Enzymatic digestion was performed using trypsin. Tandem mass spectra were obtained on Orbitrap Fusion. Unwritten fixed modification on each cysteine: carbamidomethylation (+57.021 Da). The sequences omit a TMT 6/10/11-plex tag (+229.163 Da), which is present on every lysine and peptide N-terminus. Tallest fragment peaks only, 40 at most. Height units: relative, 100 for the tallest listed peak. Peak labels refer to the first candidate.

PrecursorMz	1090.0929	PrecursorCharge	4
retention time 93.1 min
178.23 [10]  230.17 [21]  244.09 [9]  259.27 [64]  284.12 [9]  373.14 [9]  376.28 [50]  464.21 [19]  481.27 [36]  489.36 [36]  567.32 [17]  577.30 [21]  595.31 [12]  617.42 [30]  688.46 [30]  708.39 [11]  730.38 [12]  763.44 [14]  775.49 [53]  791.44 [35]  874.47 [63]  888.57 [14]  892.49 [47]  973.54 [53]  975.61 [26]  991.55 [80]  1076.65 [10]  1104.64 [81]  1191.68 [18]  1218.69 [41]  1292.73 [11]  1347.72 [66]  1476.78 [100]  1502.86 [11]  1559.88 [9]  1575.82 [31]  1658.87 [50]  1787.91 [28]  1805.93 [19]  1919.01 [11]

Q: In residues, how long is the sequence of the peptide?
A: A total of 37 residues.

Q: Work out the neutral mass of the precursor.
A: Neutral mass: 4356.342 Da; formula: (m/z − 1.00728) × 4.

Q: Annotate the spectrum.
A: 376.28 -> y1 +K | 489.36 -> y2 +L | 617.42 -> y3 +Q | 688.46 -> y4 +A | 775.49 -> y5 +S | 888.57 -> y6 +L | 975.61 -> y7 +S | 1191.68 -> y9 +SE | 1292.73 -> y10 +T | 1502.86 -> y12 +PL | 1559.88 -> y13 +G | 481.27 -> b2 +NH | 791.44 -> b5 +PNV | 892.49 -> b6 +T | 991.55 -> b7 +V | 1104.64 -> b8 +I | 1218.69 -> b9 +N | 1347.72 -> b10 +E | 1476.78 -> b11 +E | 1805.93 -> b14 +VTE | 1919.01 -> b15 +I | 874.47 -> b6-H2O | 973.54 -> b7-H2O | 730.38 -> b11-NH3++ | 1658.87 -> b13-H2O | 1787.91 -> b14-H2O | 763.44 -> a5 | 1076.65 -> a8 | 244.09 -> internal NE | 284.12 -> internal PEG | 373.14 -> internal NEE | 595.31 -> internal PEGPTI | 230.17 -> intact tag

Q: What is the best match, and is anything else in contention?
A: NHPNVTVINEEVTEIPEGPTIIATGPLTSESLSAQLK
Estimated probability: 99%

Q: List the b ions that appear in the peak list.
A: b2, b5, b6, b7, b8, b9, b10, b11, b14 and b15.

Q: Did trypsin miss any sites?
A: Zero.

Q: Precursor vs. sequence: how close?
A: The theoretical m/z is 1090.0940, which gives an error of -1.0 ppm.